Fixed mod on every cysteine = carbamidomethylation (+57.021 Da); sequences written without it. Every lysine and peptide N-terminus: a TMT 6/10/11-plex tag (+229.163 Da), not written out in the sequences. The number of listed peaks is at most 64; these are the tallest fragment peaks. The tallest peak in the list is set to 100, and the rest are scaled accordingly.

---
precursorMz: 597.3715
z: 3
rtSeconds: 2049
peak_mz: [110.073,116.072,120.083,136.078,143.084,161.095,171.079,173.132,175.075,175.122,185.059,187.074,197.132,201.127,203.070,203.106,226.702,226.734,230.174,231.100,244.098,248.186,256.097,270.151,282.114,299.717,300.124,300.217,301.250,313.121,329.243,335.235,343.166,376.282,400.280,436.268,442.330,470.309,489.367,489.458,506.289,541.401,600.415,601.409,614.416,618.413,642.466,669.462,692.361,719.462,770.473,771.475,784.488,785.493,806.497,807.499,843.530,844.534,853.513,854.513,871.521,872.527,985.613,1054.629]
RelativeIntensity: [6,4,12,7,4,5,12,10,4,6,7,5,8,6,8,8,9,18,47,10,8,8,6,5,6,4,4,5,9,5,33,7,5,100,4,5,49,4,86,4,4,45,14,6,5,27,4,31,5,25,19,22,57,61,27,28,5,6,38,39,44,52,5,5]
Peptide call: VIVGADSLSTELK
How sure: 0.99
Theoretical neutral mass: 1789.0603 Da | Intensity explained: 68% | Bonds covered: 11 of 12 | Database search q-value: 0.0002 | Observed mass: 1789.093 Da | Residues whose order the peaks leave open: G4-A5
Labelled peaks:
* 173.132 = SL-CO internal
* 175.075 = DS-CO internal
* 185.059 = DS-H2O internal
* 187.074 = AD internal
* 201.127 = SL internal
* 203.070 = DS internal
* 203.106 = TE-CO internal
* 230.174 = cleaved tag
* 231.100 = TE internal
* 244.098 = GAD internal
* 301.250 = a1
* 329.243 = b1
* 343.166 = VGAD internal
* 376.282 = y1
* 442.330 = b2
* 489.367 = y2
* 541.401 = b3
* 618.413 = y3
* 669.462 = b5
* 719.462 = y4
* 784.488 = b6
* 806.497 = y5
* 807.499 = y5 iso1
* 843.530 = a7
* 853.513 = b7-H2O
* 854.513 = b7-H2O iso1
* 871.521 = b7

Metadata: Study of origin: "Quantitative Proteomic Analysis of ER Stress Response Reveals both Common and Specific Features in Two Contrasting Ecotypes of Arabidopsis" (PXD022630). Sample: Arabidopsis thaliana. Sample conditions: material: whole seedlings. Cleaved with trypsin. Spectra from Q Exactive, fragmentation method HCD.